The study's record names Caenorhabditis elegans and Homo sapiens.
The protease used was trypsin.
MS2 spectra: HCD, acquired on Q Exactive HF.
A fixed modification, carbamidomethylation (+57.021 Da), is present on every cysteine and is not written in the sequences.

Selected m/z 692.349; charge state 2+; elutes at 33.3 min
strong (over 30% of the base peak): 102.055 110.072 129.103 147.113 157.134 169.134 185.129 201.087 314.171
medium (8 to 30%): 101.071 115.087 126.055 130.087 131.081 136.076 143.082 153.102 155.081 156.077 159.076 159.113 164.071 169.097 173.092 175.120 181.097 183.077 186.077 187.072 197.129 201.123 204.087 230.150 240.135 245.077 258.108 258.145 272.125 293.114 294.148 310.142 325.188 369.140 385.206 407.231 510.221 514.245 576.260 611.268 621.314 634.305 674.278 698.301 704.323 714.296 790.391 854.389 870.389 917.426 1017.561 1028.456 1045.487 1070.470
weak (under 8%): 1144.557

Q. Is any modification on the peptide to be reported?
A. Negative.

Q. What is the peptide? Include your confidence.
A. AAPVQNVQNDAEK - high

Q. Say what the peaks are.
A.
- 129.103: y1-H2O
- 147.113: y1
- 102.055: imm(E)
- 130.087: y1-NH3
- 621.314: y11++
- 240.135: b3
- 1045.487: y9
- 917.426: y8
- 101.071: imm(Q)
- 704.323: y6
- 258.145: y2-H2O
- 115.087: a2
- 143.082: b2
- 1028.456: y9-NH3
- 514.245: y9-H2O++
- 576.260: y5
- 1144.557: y10

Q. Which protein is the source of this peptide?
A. Ataxin-2 homolog (atx-2, G5ED29, Caenorhabditis elegans), residues 454 to 466.

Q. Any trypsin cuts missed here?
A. Missed sites: 0.

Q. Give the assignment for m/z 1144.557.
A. The ion y10 accounts for m/z 1144.557: the last 10 residues (VQNVQNDAEK), charge 1+.